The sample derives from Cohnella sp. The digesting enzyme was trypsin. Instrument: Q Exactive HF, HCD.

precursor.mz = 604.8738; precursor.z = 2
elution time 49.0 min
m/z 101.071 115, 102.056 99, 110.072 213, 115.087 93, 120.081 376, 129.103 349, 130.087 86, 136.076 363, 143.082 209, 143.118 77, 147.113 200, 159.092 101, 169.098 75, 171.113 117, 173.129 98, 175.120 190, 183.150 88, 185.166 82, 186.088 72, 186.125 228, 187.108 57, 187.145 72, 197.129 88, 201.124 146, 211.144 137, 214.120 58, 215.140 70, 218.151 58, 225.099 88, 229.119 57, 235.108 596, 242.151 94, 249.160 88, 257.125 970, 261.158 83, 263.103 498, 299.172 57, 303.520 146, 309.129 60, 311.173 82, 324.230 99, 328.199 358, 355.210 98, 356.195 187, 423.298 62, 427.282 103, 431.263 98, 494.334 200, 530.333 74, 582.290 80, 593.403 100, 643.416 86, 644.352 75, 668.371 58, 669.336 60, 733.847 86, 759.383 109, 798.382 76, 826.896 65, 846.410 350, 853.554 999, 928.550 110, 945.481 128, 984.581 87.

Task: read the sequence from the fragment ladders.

The neutral mass of the precursor (m/z 604.8738, 2+) is 1207.733 Da.

y series | from C-terminus | start H2O + H+ (19.018):
y1 147.113: +128.095 = K
y2 261.158: +114.045 = N
y4 431.263: +170.105 = a gap that fits A + V, or G + L/I (order open)
y5 530.333: +99.070 = V
y6 643.416: +113.083 = L/I
y8 853.554: +210.138 = a gap that fits L/I + P (order open)
Whole peptide (MH+) minus the last y ion: 355.19 = an unread stretch

From the N-terminus, the b series, with one proton (1.007) as its origin:
b2 143.082: +142.075 = a mass that would fit A + A
b3 257.125: +114.043 = N
b4 356.195: +99.070 = V

What the steps support is [gap 142.075]NV[gap 210.138]LV[gap 170.105]NK; they leave the rest open. Read L as L or I.

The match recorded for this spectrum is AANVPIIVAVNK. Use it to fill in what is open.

AA accounts for the 142.075 gap (calc. 142.074).
PI accounts for the 210.138 gap (calc. 210.137).
AV accounts for the 170.105 gap (calc. 170.106).
The peptide's calculated mass is 1207.729 Da.

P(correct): 0.99
Annotation: 853.554 = y(8); 257.125 = b(3); 328.199 = a(4); 129.103 = y(1)-H2O; 143.082 = b(2); 147.113 = y(1); 494.334 = int. PIIVA; 356.195 = b(4); 427.282 = y(8)++; 593.403 = int. PIIVAV; 324.230 = int. PII; 431.263 = y(4); 115.087 = a(2); 130.087 = y(1)-NH3; 643.416 = y(6); 261.158 = y(2); 311.173 = int. NVP; 530.333 = y(5); 423.298 = int. VPII